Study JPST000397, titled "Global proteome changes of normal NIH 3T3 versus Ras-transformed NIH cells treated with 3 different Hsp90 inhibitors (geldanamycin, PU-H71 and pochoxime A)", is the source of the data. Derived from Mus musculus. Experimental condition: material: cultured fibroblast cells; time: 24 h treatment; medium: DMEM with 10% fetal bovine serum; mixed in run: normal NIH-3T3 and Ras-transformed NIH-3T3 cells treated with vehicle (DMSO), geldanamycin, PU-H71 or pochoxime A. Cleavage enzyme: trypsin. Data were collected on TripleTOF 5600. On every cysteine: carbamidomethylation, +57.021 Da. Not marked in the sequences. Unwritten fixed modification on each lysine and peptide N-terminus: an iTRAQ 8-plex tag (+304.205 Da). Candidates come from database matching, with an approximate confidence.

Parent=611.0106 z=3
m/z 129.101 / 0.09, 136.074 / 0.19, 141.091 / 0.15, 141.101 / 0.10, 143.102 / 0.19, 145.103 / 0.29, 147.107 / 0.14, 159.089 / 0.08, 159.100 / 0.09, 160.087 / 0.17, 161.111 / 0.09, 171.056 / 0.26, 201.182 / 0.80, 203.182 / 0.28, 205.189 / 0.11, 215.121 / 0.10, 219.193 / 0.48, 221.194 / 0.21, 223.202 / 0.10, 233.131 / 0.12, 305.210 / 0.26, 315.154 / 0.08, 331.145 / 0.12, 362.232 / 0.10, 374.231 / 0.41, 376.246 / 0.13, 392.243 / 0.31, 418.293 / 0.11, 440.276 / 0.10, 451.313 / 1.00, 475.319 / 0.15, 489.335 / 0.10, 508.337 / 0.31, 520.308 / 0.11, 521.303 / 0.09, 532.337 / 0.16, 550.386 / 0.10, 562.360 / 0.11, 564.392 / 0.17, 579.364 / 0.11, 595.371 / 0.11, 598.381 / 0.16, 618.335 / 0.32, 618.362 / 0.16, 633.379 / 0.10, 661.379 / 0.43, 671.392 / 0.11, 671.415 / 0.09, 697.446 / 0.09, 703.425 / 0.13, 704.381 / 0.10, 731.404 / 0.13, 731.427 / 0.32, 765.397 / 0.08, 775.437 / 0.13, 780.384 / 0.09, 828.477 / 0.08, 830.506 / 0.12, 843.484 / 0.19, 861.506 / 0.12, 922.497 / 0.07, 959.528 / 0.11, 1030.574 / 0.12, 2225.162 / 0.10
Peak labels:
| m/z | ion |
|---|---|
| 451.313 | y1 +K |
| 598.381 | y2 +F |
| 828.477 | y4 +TE |
| 362.232 | b1 +G |
| 475.319 | b2 +L |
| 532.337 | b3 +G |
| 661.379 | b4 +E |
| 861.506 | b6 +IS |
| 843.484 | b6-H2O |
| 305.210 | cleaved tag |
Assignment: GLGEISAATEFK [0.90]
PTMs: only the fixed ones | Elemental formula: C68[13C]14H135N19[15N]2O25 | Monoisotopic mass: 1830.0348 Da | Precursor error: -13.6 ppm | Share of listed intensity explained: 23% | Bonds covered: 8 of 11 | Order taken from the database: I5-S6, T9-E10